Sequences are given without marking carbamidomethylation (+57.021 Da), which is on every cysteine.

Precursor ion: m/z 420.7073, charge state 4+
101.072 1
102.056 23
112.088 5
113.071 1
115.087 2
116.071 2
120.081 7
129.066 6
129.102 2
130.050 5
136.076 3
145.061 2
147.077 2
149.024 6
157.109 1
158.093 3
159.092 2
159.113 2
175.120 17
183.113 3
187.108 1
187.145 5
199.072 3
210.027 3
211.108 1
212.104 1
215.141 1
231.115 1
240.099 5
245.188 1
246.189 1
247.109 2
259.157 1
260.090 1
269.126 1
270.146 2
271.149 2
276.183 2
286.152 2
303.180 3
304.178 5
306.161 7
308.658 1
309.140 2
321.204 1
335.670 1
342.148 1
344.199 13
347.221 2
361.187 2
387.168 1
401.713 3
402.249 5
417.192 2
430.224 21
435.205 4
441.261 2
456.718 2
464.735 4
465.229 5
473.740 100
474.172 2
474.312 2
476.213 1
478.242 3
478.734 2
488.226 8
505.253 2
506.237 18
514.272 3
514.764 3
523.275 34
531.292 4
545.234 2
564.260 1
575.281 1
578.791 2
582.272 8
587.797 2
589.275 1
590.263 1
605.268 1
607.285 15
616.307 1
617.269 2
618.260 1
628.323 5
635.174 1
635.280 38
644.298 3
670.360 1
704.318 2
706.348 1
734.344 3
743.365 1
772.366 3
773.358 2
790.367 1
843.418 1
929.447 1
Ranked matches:
1. RFDSEVSGDREVQR (prob. 0.99)
Modified residues: none; Error: -1.3 ppm; Share of listed intensity explained: 72%; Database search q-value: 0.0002; Observed mass: 1678.800 Da
Assignments: 101.072 immonium Q | 102.056 immonium E | 112.088 immonium R-NH3 | 120.081 immonium F | 145.061 int. SG | 157.109 y1-H2O | 158.093 y1-NH3 | 159.113 int. VS-CO | 175.120 y1 | 187.108 int. VS | 260.090 int. SGD | 276.183 a2 | 286.152 y2-NH3 | 303.180 y2 | 304.178 b2 | 309.140 b5-H2O++ | 344.199 y5++ | 401.713 y6++ | 402.249 y3 | 430.224 y7++ | 464.735 y8-H2O++ | 465.229 y8-NH3++ | 473.740 y8++ | 478.242 a4 | 488.226 b4-H2O | 506.237 b4 | 514.764 y9-NH3++ | 523.275 y9++ | 531.292 y4 | 578.791 y10-H2O++ | 587.797 y10++ | 607.285 a5 | 617.269 b5-H2O | 618.260 b5-NH3 | 635.280 b5 | 670.360 y5-NH3 | 734.344 b6 | 929.447 y8-NH3

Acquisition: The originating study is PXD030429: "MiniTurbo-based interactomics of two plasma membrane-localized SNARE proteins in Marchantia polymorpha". The sample derives from Marchantia polymorpha. Peptides were generated by digestion with trypsin. Fragmentation by HCD; spectra measured on Q Exactive.